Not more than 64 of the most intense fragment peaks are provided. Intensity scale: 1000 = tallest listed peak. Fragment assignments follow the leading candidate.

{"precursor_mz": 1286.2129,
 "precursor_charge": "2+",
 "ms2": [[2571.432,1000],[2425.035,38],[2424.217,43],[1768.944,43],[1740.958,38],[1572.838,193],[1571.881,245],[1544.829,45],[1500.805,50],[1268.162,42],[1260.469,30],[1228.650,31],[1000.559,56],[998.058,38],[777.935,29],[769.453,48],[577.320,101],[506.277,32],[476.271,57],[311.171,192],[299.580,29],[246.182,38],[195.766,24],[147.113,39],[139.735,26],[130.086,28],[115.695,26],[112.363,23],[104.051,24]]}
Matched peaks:
147.113,y1
246.182,y2
476.271,y4
577.320,y5
1000.559,y9
769.453,b7
1500.805,b14
1571.881,b15
998.058,b19 2+
130.086,y1-NH3
777.935,b15-NH3 2+
2571.432,precursor
311.171,PVN internal
104.051,immonium M
Match: VETGILRPGMVVTFAPVNITTEVK, probability 0.90
Modifications: none; Formula: C116H195N29O34S; Share of listed intensity explained: 75%; Species: Homo sapiens

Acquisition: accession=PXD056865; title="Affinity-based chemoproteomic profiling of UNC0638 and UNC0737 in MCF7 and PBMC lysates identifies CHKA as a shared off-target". Species: Homo sapiens. Recorded for this sample: strain: MCF7; material: whole cell lysate; extract: affinity pull-down on immobilised UNC0965 (biotinylated UNC0638). Protease used: trypsin. Instrument of acquisition: Q Exactive. Fragments with a clear isotope pattern were recalculated as singly charged ions.